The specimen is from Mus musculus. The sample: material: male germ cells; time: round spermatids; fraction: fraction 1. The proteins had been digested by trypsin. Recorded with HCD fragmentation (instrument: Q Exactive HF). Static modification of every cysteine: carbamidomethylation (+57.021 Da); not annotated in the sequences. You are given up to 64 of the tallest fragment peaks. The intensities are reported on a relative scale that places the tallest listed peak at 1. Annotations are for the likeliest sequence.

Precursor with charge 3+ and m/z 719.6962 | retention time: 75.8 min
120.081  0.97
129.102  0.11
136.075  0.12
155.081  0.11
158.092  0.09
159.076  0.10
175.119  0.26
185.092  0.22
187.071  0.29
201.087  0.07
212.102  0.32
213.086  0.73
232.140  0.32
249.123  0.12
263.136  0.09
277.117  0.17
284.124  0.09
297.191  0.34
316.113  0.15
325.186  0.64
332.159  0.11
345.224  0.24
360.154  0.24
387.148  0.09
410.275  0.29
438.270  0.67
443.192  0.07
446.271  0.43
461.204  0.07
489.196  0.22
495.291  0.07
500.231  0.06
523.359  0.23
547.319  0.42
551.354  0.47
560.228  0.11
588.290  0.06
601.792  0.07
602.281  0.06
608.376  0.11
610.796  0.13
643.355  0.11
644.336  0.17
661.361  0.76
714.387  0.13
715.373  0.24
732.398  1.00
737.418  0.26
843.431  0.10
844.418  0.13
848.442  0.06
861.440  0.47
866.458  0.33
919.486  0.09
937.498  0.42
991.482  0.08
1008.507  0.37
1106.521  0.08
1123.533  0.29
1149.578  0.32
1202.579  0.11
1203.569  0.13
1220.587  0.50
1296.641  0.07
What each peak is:
732.398: y7
120.081: imm. F
661.361: y6
213.086: internal-PD
438.270: b5
325.186: b4
1220.587: y11
551.354: b6
861.440: y8
446.271: y4
547.319: y5
937.498: b10
1008.507: y9
297.191: a4
866.458: b9
1149.578: b12
232.140: y2
212.102: b3
187.071: internal-GE
410.275: a5
1123.533: y10
175.119: y1
737.418: b8
715.373: y7-NH3
360.154: internal-PDF
345.224: y3
523.359: a6
185.092: internal-PD-CO
489.196: internal-PDFE
277.117: internal-FE
644.336: y6-NH3
316.113: internal-GEE
1203.569: y11-NH3
844.418: y8-NH3
610.796: y11++
714.387: y7-H2O
249.123: internal-FE-CO
608.376: b7
155.081: b2
1202.579: y11-H2O
643.355: y6-H2O
159.076: internal-GE-CO
843.431: y8-H2O
284.124: internal-APD
919.486: b10-H2O
387.148: internal-GEEA
158.092: y1-NH3
991.482: y9-NH3
601.792: y11-H2O++
201.087: internal-EA
1296.641: b13
848.442: b9-H2O
602.281: y11-NH3++
Peptide call: PGGLLLGEEAPDFEANTTIGR (secure)
Modifications: none
Theoretical neutral mass: 2156.0750 Da
Precursor mass error: -3.8 ppm
Bond coverage: 19 of 20
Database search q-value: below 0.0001
Protein's organism: Mus musculus
Measured neutral mass: 2156.067 Da
Residues the ladder does not order: P1-G2